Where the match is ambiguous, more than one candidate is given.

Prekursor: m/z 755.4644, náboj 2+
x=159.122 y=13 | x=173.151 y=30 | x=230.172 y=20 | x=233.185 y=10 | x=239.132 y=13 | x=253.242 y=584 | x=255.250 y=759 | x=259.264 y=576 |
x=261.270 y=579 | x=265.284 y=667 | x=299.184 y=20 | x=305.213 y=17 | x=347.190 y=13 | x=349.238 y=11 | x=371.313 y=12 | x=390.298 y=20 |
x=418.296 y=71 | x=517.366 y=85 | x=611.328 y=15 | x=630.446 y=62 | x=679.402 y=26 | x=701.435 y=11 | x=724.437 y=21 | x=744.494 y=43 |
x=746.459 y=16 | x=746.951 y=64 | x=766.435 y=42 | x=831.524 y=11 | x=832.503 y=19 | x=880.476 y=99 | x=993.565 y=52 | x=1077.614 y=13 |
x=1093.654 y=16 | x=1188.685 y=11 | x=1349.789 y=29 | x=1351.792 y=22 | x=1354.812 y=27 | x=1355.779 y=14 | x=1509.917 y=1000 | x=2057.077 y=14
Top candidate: [TMTpro]-LVINSGNGK[TMTpro], probability 0.90
Mods: a TMTpro tag on the N-terminus and a TMTpro tag on K9
Chemical formula: C54[13C]14H118N14[15N]4O19
Calculated mass: 1508.9172 Da
Error: -1.9 ppm
Explained intensity: 31%
Backbone bonds with an ion: 5 of 8
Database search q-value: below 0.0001
Observed mass: 1508.914 Da
Order taken from the database: G6-K9
Fragment matches:
305.213,tag ion
390.298,a1
418.296,b1
517.366,b2
630.446,b3
679.402,y4
744.494,b4
746.459,prec-H2O^2+
746.951,prec-NH3^2+
766.435,y5
831.524,b5
880.476,y6
993.565,y7
1509.917,prec

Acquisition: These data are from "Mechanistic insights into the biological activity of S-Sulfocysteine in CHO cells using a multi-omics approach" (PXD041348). Species sampled: Cricetulus griseus. Sample details: run type: fraction series; strain: CHO-K1 GS; material: cells; extract: tryptic peptides, high pH reversed-phase fraction; fraction: fraction 4. Cleavage enzyme: trypsin. The mass spectrometer was timsTOF Pro.